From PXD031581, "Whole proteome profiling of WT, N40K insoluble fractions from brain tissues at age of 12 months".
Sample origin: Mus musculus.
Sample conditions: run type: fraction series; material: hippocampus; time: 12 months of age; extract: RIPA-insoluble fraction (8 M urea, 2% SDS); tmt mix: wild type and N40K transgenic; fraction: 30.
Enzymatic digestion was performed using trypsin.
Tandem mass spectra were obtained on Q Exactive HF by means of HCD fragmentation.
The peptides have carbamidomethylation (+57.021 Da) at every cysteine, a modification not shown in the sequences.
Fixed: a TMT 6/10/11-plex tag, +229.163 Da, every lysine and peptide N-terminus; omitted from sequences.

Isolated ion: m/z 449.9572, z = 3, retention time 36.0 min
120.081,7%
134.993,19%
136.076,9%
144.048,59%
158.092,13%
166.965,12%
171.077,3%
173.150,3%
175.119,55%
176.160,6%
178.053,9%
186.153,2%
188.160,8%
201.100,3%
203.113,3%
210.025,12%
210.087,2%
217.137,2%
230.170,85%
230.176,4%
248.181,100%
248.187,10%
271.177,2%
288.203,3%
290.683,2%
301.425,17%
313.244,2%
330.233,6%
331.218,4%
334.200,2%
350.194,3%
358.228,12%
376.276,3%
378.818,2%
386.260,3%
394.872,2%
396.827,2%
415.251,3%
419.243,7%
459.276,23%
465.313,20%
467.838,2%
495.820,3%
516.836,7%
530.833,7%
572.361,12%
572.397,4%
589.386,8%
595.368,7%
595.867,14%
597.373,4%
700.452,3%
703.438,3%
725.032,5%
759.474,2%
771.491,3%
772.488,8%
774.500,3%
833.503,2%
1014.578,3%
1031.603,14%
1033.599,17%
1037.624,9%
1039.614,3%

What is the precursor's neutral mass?
The calculation (m/z − 1.00728) × 3 returns 1346.850 Da.

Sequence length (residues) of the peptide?
Number of residues: 7.

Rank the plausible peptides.
QTLKMIR
Confidence: firm, 99%
Other possibilities: n/a

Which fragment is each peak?
175.12: y1 | 288.20: y2 | 419.24: y3 | 495.82: y6^2 | 358.23: b1 | 459.28: b2 | 572.36: b3 | 465.31: b4^2 | 530.83: b5^2 | 158.09: y1-NH3 | 271.18: y2-NH3 | 759.47: y4-NH3 | 330.23: a1 | 572.40: int(TLK) | 703.44: int(TLKM) | 230.17: cleaved tag

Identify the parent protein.
Large ribosomal subunit protein eL30 (Rpl30, P62889), residues 33 to 39.

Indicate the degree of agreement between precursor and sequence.
From the calculated m/z, 449.9564, an error of +1.8 ppm follows.